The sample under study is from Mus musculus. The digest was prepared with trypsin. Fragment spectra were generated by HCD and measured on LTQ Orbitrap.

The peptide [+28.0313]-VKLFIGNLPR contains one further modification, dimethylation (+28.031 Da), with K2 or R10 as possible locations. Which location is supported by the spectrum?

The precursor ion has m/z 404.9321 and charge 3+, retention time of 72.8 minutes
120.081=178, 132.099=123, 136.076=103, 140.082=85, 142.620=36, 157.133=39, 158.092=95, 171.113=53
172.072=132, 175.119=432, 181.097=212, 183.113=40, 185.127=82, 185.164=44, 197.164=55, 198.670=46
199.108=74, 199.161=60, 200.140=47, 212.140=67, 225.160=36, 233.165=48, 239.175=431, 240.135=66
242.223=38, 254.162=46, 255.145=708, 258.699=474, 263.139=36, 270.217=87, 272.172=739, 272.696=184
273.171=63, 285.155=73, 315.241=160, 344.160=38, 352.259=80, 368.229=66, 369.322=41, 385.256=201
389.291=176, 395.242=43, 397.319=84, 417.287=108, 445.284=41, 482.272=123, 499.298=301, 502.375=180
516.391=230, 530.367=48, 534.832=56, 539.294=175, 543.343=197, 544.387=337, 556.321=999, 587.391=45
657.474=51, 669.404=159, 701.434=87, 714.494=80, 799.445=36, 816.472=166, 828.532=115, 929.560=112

Position of the modification: K2. Written out: [+28.0313]-VK[+28.0313]LFIGNLPR. Ion evidence (y1 at 175.119, y2 at 272.172 and y5 at 556.321) fits K2, not R10.

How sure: 0.90
Peak labels: 556.32 y5, 272.17 y2, 255.15 y2-17, 175.12 y1, 544.39 b4, 499.30 y4, 516.39 a4, 385.26 y3, 543.34 y9^2+, 272.70 b4^2+, 120.08 F immonium, 539.29 y5-17, 816.47 y7, 669.40 y6, 172.07 internal GN, 482.27 y4-17, 828.53 b7, 929.56 y8, 417.29 internal K[+28.0313]LF, 158.09 y1-17, 270.22 internal K[+28.0313]L, 397.32 b3, 714.49 b6, 285.16 internal IGN, 368.23 y3-17, 199.16 b3^2+, 534.83 y9-17^2+, 171.11 internal IG, 657.47 b5, 530.37 internal K[+28.0313]LFI, 254.16 y2-18, 369.32 a3, 242.22 internal K[+28.0313]L-28, 799.45 y7-17, 142.62 b2^2+